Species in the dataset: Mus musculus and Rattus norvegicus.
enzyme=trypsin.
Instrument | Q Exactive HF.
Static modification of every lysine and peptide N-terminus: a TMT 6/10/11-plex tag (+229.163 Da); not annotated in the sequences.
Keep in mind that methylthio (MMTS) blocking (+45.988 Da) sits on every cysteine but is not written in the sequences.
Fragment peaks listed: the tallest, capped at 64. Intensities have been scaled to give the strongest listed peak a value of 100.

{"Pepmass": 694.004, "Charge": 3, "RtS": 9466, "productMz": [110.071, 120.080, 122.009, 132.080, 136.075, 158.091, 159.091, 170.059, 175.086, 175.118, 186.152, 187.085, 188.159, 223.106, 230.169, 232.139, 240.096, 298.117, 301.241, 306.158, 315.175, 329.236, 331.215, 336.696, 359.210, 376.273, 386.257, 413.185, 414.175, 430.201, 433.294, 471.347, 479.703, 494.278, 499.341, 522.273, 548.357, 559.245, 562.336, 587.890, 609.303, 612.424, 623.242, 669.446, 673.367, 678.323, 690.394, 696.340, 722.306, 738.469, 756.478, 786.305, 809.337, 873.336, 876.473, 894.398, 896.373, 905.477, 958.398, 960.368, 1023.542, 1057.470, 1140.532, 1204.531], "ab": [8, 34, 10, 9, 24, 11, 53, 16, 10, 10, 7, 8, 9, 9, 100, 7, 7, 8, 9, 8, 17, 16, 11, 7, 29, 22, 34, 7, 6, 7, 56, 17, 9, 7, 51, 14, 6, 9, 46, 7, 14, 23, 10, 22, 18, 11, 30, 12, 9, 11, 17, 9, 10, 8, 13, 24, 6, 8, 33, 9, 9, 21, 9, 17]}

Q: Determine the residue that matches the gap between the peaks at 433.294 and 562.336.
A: The match is glutamate (E): gap 129.042, residue mass 129.043.

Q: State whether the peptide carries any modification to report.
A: Yes. What should be reported: oxidation on M5.

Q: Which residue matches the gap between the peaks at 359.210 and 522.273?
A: The spacing comes out at 163.063. That corresponds to tyrosine (Y), residue mass 163.063.

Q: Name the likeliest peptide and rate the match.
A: EYSSM(ox)DVFWQEGK
Confidence: 99%

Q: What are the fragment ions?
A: 120.08 -> imm F, 136.08 -> imm Y, 159.09 -> imm W, 230.17 -> whole tag, 331.22 -> a1, 336.70 -> y4-H2O^2+, 359.21 -> b1, 376.27 -> y1, 433.29 -> y2, 494.28 -> a2, 522.27 -> b2, 562.34 -> y3, 609.30 -> b3, 673.37 -> y4-NH3, 678.32 -> b4-H2O, 690.39 -> y4, 696.34 -> b4, 876.47 -> y5, 894.40 -> b6-CH4SO, 958.40 -> b6, 1023.54 -> y6, 1057.47 -> b7, 1140.53 -> b8-CH4SO, 1204.53 -> b8
Apparently also in the isolation window: VGLIGSCTNSSYEDM(ox)GR, 3+, precursor 693.98. Ions: 175.12 -> y1, 232.14 -> y2, 386.26 -> b2, 499.34 -> b3, 612.42 -> b4, 623.24 -> y5, 669.45 -> b5, 756.48 -> b6, 786.31 -> y6, 873.34 -> y7, 905.48 -> b7, 960.37 -> y8